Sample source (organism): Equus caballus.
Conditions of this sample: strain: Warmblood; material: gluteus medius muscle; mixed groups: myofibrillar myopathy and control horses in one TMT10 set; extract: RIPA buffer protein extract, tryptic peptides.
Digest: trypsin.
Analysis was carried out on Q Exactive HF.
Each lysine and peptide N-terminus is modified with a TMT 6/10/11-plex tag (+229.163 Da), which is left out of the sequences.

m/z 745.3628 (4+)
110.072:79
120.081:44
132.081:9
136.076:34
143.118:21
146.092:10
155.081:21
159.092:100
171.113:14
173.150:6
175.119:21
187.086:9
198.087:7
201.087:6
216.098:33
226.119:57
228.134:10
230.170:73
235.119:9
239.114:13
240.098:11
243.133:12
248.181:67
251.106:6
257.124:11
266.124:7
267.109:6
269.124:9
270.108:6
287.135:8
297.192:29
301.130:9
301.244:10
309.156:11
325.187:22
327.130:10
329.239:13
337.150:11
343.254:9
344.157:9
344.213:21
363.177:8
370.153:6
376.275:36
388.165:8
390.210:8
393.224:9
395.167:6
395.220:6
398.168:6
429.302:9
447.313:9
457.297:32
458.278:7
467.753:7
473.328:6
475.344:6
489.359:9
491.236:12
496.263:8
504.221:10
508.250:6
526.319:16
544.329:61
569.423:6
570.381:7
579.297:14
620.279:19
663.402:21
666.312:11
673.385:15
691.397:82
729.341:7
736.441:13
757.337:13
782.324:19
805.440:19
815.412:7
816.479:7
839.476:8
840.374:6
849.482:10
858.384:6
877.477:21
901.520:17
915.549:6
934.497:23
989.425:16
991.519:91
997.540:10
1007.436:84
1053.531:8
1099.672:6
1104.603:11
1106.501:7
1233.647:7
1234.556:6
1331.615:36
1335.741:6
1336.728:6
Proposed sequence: NLSFWGGLEASQQPGAVPQHQEHTM (prob. 99%)
Modifications: only the fixed ones
Calculated monoisotopic mass: 2977.4344 Da
Precursor error: -4.1 ppm
Backbone bonds with an ion: 16 of 24
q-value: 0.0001
From protein: Voltage-dependent L-type calcium channel subunit beta-1 (CACNB1, A0A9L0RDJ8)
Species: Equus caballus
Neutral mass: 2977.422 Da
Residues the ladder does not order: A10-Q13, G15-A16, P18-Q19, H20-E22, T24-M25
Fragment ions:
H immonium	110.072
F immonium	120.081
internal GL-CO	143.118
internal PG	155.081
W immonium	159.092
internal GL	171.113
internal SQ-H2O	198.087
internal EA	201.087
internal SQ	216.098
internal QP	226.119
internal GGL	228.134
intact tag	230.170
internal HT	239.114
internal LE	243.133
y2	251.106
internal QQ	257.124
internal QH	266.124
internal EH	267.109
internal ASQ-H2O	269.124
internal ASQ	287.135
internal WGG	301.130
internal VPQ	325.187
internal SQQ	344.157
b1	344.213
internal PQH	363.177
y3-H2O	370.153
y3	388.165
internal HQE	395.167
a2	429.302
b2	457.297
internal PQHQ	491.236
y8(2+)	504.221
b3-H2O	526.319
b3	544.329
internal PQHQE	620.279
a4	663.402
y12(2+)	666.312
b4-H2O	673.385
b4	691.397
internal PQHQEH	757.337
y6	782.324
a5	849.482
b5	877.477
b6	934.497
y8-H2O	989.425
b7	991.519
y8	1007.436
b8	1104.603
y9	1106.501
b9	1233.647
y11	1234.556
y12	1331.615